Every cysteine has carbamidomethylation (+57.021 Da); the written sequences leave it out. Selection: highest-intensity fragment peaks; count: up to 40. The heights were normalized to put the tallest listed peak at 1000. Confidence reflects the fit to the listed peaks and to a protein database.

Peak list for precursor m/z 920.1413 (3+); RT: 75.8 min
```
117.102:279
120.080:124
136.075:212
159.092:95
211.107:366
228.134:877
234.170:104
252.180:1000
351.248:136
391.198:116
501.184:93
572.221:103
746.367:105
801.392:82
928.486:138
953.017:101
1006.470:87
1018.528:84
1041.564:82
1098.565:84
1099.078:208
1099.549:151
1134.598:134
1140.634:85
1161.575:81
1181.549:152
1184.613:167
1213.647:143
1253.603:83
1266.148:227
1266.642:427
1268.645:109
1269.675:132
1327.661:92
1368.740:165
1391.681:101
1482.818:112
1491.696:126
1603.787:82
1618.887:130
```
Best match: VQYTAYEEGVHLVEVLYDEVAVPK(+8)
Confidence: very likely, 90%
Competing matches: none in contention
Calculated mass: 2757.3993 Da; Bond coverage: 11 of 23; Source protein: Filamin-C (FLNC, Q14315); Species: Homo sapiens; Neutral mass: 2757.402 Da; Order not fixed by the main ion series: V1-Q2, T4-A5, Y6-V10, H11-L12, Y17-A21, P23-K24
Explained peaks:
252.180: y2
228.134: b2
1266.642: y22(2+) isotope
211.107: b2-NH3
1266.148: y22(2+)
136.075: imm Y
1184.613: y21(2+)
1368.740: y12
928.486: y8
351.248: y3
1269.675: y11
1618.887: y14
391.198: b3
234.170: y2-H2O
1140.634: y10
1098.565: y19(2+)
1041.564: y9
801.392: b14-NH3(2+)

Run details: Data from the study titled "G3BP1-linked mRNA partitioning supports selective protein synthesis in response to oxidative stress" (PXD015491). The sample was prepared from Homo sapiens. The study asks how the stress granule nucleator G3BP1 partitions mRNAs and proteins under arsenite-induced oxidative stress in prostate cancer PC-3 cells. For proteomics, APEX proximity labelling compared heavy SILAC cells expressing APEX-G3BP1 with light SILAC cells expressing empty APEX vector, with or without arsenite. Biotinylated proteins were pulled down with streptavidin and the light and heavy samples were mixed per run. Sample details: strain: PC-3; material: cells; extract: streptavidin pull-down of APEX-biotinylated proteins; silac mix: light empty-vector APEX control and heavy APEX-G3BP1. Enzyme: trypsin. The fragmentation method was HCD, and the measurements were made on Orbitrap Fusion Lumos.